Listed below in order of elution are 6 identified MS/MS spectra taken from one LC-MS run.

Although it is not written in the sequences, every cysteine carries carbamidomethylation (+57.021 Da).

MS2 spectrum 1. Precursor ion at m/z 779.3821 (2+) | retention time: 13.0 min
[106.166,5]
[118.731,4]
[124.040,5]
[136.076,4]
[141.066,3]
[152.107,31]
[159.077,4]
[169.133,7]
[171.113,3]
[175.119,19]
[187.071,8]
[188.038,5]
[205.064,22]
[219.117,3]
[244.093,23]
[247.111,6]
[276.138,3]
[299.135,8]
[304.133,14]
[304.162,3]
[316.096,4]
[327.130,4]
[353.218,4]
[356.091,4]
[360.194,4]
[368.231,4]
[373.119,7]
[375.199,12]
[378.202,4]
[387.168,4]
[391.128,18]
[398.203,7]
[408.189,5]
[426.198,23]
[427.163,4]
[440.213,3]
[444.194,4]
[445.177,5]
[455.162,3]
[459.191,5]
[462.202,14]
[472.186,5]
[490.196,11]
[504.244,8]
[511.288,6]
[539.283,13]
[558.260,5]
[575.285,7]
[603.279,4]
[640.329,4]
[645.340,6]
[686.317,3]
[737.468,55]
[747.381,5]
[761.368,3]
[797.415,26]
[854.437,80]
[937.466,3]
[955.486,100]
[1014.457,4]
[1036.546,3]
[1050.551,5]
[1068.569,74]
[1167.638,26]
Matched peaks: 175.119: y1 +R | 304.162: y2 +E | 375.199: y3 +A | 504.244: y4 +E | 797.415: y6 +PK[+68.0262] | 854.437: y7 +G | 955.486: y8 +T | 1068.569: y9 +L | 1167.638: y10 +V | 187.071: b2 +GE | 244.093: b3 +G | 391.128: b4 +M[+15.9949] | 490.196: b5 +V | 603.279: b6 +L | 937.466: y8-H2O | 1050.551: y9-H2O | 327.130: b4-CH4SO | 373.119: b4-H2O | 426.198: b5-CH4SO | 472.186: b5-H2O | 539.283: b6-CH4SO | 640.329: b7-CH4SO | 686.317: b7-H2O | 159.077: a2 | 462.202: a5 | 575.285: a6 | 747.381: precursor-CH4SO^2+ | 205.064: internal GM[+15.9949] | 219.117: internal M[+15.9949]V-CO | 247.111: internal M[+15.9949]V | 304.133: internal GM[+15.9949]V | 360.194: internal M[+15.9949]VL
Peptide call: GEGM[+15.9949]VLTGPK[+68.0262]EAER
Certainty: almost certain
Modifications: oxidation on M4 and crotonylation on K10
Elemental formula: C65H108N18O24S
Error: -0.5 ppm
Explained intensity: 72%
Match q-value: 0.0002
Protein: DNA-directed RNA polymerase subunit beta' (rpoC, P0A8T8)

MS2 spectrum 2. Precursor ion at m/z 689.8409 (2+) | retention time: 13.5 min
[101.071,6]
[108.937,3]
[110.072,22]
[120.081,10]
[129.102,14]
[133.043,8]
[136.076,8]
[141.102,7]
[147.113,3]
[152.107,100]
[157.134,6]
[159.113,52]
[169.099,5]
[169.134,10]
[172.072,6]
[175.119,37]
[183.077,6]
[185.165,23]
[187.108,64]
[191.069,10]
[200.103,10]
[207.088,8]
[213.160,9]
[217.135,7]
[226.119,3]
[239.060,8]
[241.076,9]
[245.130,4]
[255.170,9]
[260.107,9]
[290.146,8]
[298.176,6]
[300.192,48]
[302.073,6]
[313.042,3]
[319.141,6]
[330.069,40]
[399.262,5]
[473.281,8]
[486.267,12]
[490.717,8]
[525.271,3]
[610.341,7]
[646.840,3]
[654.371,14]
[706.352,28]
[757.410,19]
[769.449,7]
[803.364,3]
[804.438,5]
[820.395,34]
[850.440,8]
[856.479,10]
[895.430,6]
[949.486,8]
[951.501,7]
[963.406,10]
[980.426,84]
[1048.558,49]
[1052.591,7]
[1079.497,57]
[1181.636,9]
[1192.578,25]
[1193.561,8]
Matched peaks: 175.119: y1 +R | 290.146: y2 +D | 486.267: y3 +K[+68.0262] | 706.352: y5 +GY | 820.395: y6 +N | 980.426: y7 +C | 490.717: y7^2+ | 1079.497: y8 +V | 1192.578: y9 +I | 187.108: b2 +SV | 300.192: b3 +I | 399.262: b4 +V | 803.364: y6-NH3 | 963.406: y7-NH3 | 169.099: b2-H2O | 159.113: a2 | 172.072: internal NG | 185.165: internal VI-CO | 213.160: internal VI | 260.107: internal VC | 133.043: imm(C(cam)) | 136.076: imm(Y)
Peptide call: SVIVCNGYK[+68.0262]DR
Certainty: almost certain
Modifications: crotonylation on K9
Elemental formula: C59H95N17O19S
Error: -2.8 ppm
Explained intensity: 52%
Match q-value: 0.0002
Protein: Biosynthetic arginine decarboxylase (speA, Q8XCX9)

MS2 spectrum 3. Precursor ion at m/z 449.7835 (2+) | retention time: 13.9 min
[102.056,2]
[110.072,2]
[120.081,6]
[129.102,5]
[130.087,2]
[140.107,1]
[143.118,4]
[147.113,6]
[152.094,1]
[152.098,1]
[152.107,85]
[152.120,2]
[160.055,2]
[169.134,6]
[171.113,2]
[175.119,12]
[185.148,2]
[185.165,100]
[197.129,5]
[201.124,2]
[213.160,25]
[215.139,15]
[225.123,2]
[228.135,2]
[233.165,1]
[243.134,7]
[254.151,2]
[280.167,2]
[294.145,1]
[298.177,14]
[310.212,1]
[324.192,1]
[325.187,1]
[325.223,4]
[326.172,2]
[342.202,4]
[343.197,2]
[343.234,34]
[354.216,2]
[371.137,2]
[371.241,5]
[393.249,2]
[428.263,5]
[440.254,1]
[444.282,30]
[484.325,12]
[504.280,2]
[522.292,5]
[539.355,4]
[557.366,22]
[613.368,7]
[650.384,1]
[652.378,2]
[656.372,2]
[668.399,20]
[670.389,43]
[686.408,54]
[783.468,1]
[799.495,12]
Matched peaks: 147.113: y1 +K | 343.234: y2 +K[+68.0262] | 444.282: y3 +T | 557.366: y4 +L | 686.408: y5 +E | 799.495: y6 +I | 213.160: b2 +VI | 342.202: b3 +E | 129.102: y1-H2O | 130.087: y1-NH3 | 325.223: y2-H2O | 539.355: y4-H2O | 668.399: y5-H2O | 324.192: b3-H2O | 185.165: a2 | 197.129: internal LT-H2O | 215.139: internal LT | 225.123: internal IE-H2O | 243.134: internal IE | 280.167: internal TK[+68.0262]-H2O | 298.177: internal TK[+68.0262] | 102.056: imm(E)
Peptide call: VIELTK[+68.0262]K
Certainty: almost certain
Modifications: crotonylation on K6
Elemental formula: C42H75N9O12
Error: -1.2 ppm
Explained intensity: 61%
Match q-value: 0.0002
Protein: ATP synthase epsilon chain (atpC, P58646)

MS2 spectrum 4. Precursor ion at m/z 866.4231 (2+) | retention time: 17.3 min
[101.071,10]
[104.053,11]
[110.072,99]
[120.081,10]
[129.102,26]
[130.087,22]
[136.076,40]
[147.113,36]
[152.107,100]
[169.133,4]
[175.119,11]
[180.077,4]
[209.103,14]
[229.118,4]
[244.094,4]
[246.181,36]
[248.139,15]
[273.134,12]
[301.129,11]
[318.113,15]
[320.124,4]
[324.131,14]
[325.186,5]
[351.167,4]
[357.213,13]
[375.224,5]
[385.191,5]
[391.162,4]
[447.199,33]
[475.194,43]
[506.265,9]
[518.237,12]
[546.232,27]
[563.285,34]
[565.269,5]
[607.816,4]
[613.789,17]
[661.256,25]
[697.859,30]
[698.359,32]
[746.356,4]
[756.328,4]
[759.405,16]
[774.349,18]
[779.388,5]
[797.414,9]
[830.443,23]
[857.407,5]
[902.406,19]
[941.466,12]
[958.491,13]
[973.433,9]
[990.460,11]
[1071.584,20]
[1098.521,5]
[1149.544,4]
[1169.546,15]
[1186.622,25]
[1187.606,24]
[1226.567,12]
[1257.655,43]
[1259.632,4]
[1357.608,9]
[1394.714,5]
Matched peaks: 147.113: y1 +K | 246.181: y2 +V | 375.224: y3 +E | 506.265: y4 +M | 563.285: y5 +G | 759.405: y6 +K[+68.0262] | 830.443: y7 +A | 958.491: y8 +Q | 1071.584: y9 +L | 1186.622: y10 +D | 1257.655: y11 +A | 1394.714: y12 +H | 697.859: y12^2+ | 779.388: y13^2+ +Y | 475.194: b4 | 546.232: b5 +A | 661.256: b6 +D | 774.349: b7 +L | 902.406: b8 +Q | 973.433: b9 +A | 1169.546: b10 +K[+68.0262] | 1226.567: b11 +G | 613.789: b11^2+ | 1357.608: b12 +M | 129.102: y1-H2O | 130.087: y1-NH3 | 357.213: y3-H2O | 941.466: y8-NH3 | 320.124: b3-H2O | 756.328: b7-H2O | 447.199: a4 | 518.237: a5 | 857.407: precursor-H2O^2+ | 209.103: internal HA | 229.118: internal DL | 273.134: internal YH-CO | 301.129: internal YH | 318.113: internal GME | 324.131: internal HAD | 325.186: internal AK[+68.0262]G | 385.191: internal K[+68.0262]GM | 101.071: imm(Q) | 104.053: imm(M) | 110.072: imm(H) | 136.076: imm(Y) | 698.359: y12^2+ M+1
Peptide call: SSYHADLQAK[+68.0262]GMEVK
Certainty: almost certain
Modifications: crotonylation on K10
Elemental formula: C75H118N20O25S
Error: +1.1 ppm
Explained intensity: 80%
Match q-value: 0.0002
Protein: Lipoyl synthase (lipA, P60718)

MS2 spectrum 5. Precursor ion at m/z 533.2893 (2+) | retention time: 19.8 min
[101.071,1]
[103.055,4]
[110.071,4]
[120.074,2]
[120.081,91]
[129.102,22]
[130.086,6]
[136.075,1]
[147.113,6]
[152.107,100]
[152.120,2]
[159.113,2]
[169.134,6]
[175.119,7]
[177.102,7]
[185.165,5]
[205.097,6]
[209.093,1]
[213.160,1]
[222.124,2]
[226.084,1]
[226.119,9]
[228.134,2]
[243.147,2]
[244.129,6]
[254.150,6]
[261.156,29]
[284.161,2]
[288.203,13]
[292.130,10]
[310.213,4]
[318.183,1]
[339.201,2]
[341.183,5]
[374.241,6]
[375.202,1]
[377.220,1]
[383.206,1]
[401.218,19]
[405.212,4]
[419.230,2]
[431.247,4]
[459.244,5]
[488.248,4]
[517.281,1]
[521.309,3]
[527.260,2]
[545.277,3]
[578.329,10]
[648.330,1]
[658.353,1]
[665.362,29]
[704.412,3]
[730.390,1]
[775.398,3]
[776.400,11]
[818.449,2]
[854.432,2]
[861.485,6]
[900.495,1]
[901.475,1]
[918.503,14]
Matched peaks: 147.113: y1 +K | 261.156: y2 +N | 374.241: y3 +I | 521.309: y4 +F | 578.329: y5 +G | 665.362: y6 +S | 861.485: y7 +K[+68.0262] | 431.247: y7^2+ | 918.503: y8 +G | 205.097: b2 +FG | 401.218: b3 +K[+68.0262] | 488.248: b4 +S | 545.277: b5 +G | 129.102: y1-H2O | 130.086: y1-NH3 | 243.147: y2-H2O | 244.129: y2-NH3 | 648.330: y6-NH3 | 900.495: y8-H2O | 901.475: y8-NH3 | 383.206: b3-H2O | 527.260: b5-H2O | 177.102: a2 | 517.281: a5 | 228.134: internal IN | 254.150: internal GK[+68.0262] | 284.161: internal K[+68.0262]S | 292.130: internal SGF | 318.183: internal GFI | 341.183: internal GK[+68.0262]S | 375.202: internal FIN | 405.212: internal SGFI | 120.081: imm(F)
Peptide call: FGK[+68.0262]SGFINK
Certainty: almost certain
Modifications: crotonylation on K3
Elemental formula: C51H76N12O13
Error: -1.3 ppm
Explained intensity: 61%
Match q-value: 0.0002
Protein: Acetate kinase (ackA, P0A6A5)

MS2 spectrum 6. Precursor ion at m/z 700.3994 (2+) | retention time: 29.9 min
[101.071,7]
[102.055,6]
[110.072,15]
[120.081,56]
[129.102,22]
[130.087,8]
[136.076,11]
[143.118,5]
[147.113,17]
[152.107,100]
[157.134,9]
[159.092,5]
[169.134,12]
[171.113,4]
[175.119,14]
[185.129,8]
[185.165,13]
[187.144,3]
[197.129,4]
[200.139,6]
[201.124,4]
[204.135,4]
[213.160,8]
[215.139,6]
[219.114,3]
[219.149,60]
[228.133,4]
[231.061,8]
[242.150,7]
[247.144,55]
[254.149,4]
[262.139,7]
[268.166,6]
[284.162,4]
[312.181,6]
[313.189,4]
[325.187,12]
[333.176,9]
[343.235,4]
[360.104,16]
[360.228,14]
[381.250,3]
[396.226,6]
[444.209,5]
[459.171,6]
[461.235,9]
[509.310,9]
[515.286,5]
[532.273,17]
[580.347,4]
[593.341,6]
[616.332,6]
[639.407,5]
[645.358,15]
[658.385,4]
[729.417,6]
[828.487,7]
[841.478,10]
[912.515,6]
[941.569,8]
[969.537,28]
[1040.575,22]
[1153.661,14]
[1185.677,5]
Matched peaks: 147.113: y1 +K | 262.139: y2 +D | 333.176: y3 +A | 461.235: y4 +Q | 532.273: y5 +A | 645.358: y6 +L | 841.478: y7 +K[+68.0262] | 912.515: y8 +A | 969.537: y9 +G | 1040.575: y10 +A | 1153.661: y11 +L | 247.144: b2 +FV | 360.228: b3 +L | 129.102: y1-H2O | 130.087: y1-NH3 | 444.209: y4-NH3 | 219.149: a2 | 157.134: internal LA-CO | 185.129: internal LA | 185.165: internal VL-CO | 213.160: internal VL | 242.150: internal LAG | 268.166: internal AK[+68.0262] | 313.189: internal LAQ | 325.187: internal GAK[+68.0262] | 381.250: internal AK[+68.0262]L | 396.226: internal AGAK[+68.0262] | 509.310: internal K[+68.0262]LAQ | 101.071: imm(Q) | 120.081: imm(F)
Peptide call: FVLAGAK[+68.0262]LAQADK
Certainty: almost certain
Modifications: crotonylation on K7
Elemental formula: C65H106N16O18
Error: -2.0 ppm
Explained intensity: 60%
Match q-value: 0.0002
Protein: Dipeptidyl carboxypeptidase (dcp, P24171)

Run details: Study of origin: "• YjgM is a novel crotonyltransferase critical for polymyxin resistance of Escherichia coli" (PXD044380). Material from Escherichia coli was analysed. Sample conditions: material: whole-cell protein; genotype: wild type; extract: crotonyl-lysine peptide enrichment. The protein sample was treated with trypsin for digestion. Fragmentation was carried out by HCD, with Q Exactive as the instrument.